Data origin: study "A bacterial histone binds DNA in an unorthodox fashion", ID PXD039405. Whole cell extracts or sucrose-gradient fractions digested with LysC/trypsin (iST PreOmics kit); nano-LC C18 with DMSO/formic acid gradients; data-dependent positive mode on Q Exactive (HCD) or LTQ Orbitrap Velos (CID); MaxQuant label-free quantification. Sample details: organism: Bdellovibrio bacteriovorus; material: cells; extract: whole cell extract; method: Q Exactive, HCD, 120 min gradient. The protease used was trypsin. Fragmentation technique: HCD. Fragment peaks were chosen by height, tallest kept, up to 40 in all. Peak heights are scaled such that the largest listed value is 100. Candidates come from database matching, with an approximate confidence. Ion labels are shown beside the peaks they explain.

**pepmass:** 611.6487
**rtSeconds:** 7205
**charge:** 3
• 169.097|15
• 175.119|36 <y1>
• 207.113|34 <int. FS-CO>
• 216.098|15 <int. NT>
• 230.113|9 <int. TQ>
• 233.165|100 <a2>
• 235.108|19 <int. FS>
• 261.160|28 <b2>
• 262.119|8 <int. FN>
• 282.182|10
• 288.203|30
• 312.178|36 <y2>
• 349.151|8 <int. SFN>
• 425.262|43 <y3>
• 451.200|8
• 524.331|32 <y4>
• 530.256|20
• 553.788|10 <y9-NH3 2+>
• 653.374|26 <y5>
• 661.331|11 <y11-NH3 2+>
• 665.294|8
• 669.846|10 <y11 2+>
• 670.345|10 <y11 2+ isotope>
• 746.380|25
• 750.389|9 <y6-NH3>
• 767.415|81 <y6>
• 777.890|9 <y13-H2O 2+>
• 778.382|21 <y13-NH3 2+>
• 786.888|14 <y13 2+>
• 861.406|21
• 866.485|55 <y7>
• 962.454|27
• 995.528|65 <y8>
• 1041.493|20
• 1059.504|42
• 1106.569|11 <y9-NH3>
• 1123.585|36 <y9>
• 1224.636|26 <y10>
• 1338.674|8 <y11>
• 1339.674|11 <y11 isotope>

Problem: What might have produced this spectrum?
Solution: LFSFNTQEVNEVLHR
Est. probability: 0.99
Runners-up: none

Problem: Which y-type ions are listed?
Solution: y1, y2, y3, y4, y5, y6, y7, y8, y9, y10, y11 and y13.